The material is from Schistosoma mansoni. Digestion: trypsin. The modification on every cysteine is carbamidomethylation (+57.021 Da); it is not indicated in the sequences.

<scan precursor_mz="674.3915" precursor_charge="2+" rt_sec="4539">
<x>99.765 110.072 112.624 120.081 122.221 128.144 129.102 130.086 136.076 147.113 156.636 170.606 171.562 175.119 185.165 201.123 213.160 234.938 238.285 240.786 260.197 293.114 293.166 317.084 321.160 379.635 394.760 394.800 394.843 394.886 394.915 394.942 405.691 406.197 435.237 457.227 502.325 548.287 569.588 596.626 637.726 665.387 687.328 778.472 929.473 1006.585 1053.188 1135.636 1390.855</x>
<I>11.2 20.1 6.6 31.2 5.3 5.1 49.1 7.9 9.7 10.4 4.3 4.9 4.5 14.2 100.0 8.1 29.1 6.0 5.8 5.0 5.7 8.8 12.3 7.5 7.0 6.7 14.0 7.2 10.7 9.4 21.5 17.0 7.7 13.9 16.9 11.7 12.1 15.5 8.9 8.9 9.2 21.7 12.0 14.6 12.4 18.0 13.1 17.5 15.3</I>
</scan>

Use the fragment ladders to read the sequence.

The neutral mass is 1346.768 Da for the 2+ precursor at m/z 674.3915.

Series: y; read from: C-terminus; start: water plus a proton (19.018):
y1 147.113: +128.095 = K
y2 260.197: +113.084 = L/I
y4 502.325: +242.128 = a mass that would fit E + L/I, or K + N
y5 665.387: +163.062 = Y
y6 778.472: +113.085 = L/I
y8 1006.585: +228.113 = a mass that would fit D + L/I, or E + V, or M + P
y9 1135.636: +129.051 = E
The gap from the last y ion to the whole peptide (MH+) is 212.14, which corresponds to a mass that would fit L/I + V

Here is the b series, read from the N-terminus and starting from a proton (1.007):
b2 213.160: +212.153 = a mass that would fit L/I + V
b4 457.227: +244.067 = a mass that would fit D + E

b 457.227 plus y 1006.585 differs from the neutral mass plus two protons by 115.03 = D
b 457.227 plus y 778.472 differs from the neutral mass plus two protons by 113.08 = L/I

These steps get as far as [212.153]EDLLY[242.128]LK, leaving the gaps open. Leu and Ile weigh the same, so both are written L.

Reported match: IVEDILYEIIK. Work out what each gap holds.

Gap 212.153 -> IV (212.152)
Gap 242.128 -> EI (242.127)
Its calculated mass is 1346.770 Da, and the precursor gives 1346.768.

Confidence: high
What each peak is: [(185.17, "a2"), (129.10, "y1-H2O"), (213.16, "b2"), (665.39, "y5"), (1006.59, "y8"), (1135.64, "y9"), (778.47, "y6"), (406.20, "LYE internal"), (502.33, "y4"), (457.23, "b4"), (147.11, "y1"), (136.08, "imm(Y)"), (130.09, "y1-NH3"), (260.20, "y2")]